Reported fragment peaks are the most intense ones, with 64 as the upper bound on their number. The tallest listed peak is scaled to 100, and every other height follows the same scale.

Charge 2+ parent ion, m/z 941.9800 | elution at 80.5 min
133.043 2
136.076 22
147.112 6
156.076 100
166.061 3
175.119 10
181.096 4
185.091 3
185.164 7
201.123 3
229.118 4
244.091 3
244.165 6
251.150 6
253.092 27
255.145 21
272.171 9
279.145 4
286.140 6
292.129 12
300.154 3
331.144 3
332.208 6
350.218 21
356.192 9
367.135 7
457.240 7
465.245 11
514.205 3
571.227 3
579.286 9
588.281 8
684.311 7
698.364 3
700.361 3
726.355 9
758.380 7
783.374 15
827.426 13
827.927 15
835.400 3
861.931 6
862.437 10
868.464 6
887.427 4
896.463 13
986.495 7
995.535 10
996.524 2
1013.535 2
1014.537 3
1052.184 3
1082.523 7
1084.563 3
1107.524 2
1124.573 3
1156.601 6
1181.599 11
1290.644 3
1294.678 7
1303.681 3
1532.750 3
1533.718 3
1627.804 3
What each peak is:
| m/z | ion |
|---|---|
| 156.076 | y1 |
| 253.092 | int. HD |
| 255.145 | y2 |
| 350.218 | b3 |
| 783.374 | b7 |
| 896.463 | b8 |
| 1181.599 | b11 |
| 465.245 | b4 |
| 995.535 | b9 |
| 726.355 | b6 |
| 579.286 | b5 |
| 356.192 | y3 |
| 588.281 | y5 |
| 1294.678 | b12 |
| 185.164 | a2 |
| 986.495 | y9 |
| 758.380 | y7 |
| 457.240 | y4 |
| 367.135 | int. HDN |
| 868.464 | a8 |
| 286.140 | int. VEG |
| 251.150 | int. IH |
| 1156.601 | y11 |
| 332.208 | b3-H2O |
| 887.427 | y8 |
| 229.118 | int. VE |
| 698.364 | a6 |
| 1303.681 | y12 |
| 1124.573 | b10 |
| 835.400 | y15 2+ |
| 1532.750 | y14 |
| 201.123 | int. TV |
| 514.205 | int. HDNF |
| 700.361 | y13-H2O 2+ |
| 300.154 | int. EGL |
| 1627.804 | b15 |
Proposed peptide: VIHDNFGIVEGLMTTVH via the M+1 peak
Certainty: 0.90
Alternatives: nothing close
Modified residues: none
Molecular formula: C84H132N22O25S
Monoisotopic mass: 1880.9455 Da
Backbone bonds with an ion: 15 of 16
Species: Homo sapiens
Observed mass: 1881.945 Da (M+1 peak)

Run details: Taxon: Homo sapiens. Note that fragmentation was by HCD.